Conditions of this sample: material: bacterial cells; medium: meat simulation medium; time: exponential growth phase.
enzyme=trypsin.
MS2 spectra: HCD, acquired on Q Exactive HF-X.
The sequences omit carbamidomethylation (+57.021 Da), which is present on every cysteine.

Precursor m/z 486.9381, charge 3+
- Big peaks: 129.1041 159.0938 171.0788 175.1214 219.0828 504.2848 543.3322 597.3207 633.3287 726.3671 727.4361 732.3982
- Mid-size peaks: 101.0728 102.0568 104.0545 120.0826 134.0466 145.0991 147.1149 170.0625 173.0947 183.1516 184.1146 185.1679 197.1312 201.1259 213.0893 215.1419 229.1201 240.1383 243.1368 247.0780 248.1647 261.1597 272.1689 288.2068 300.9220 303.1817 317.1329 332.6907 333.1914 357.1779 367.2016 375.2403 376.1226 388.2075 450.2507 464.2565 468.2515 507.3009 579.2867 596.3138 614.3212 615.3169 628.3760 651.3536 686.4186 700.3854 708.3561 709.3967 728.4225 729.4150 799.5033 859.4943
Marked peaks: 175.12: y1, 288.21: y2, 375.24: y3, 504.28: y4, 633.33: y5, 732.40: y6, 614.32: b5, 615.32: y5-H2O, 240.14: b2-H2O, 468.25: b4-H2O, 596.31: b5-H2O, 709.40: b6-H2O, 102.06: a1, 101.07: immonium Q
Candidate peptides:
- EKLDQIVEESLR, probability 99%
Mods: none; Share of listed intensity explained: 33%; Bonds covered: 7 of 11; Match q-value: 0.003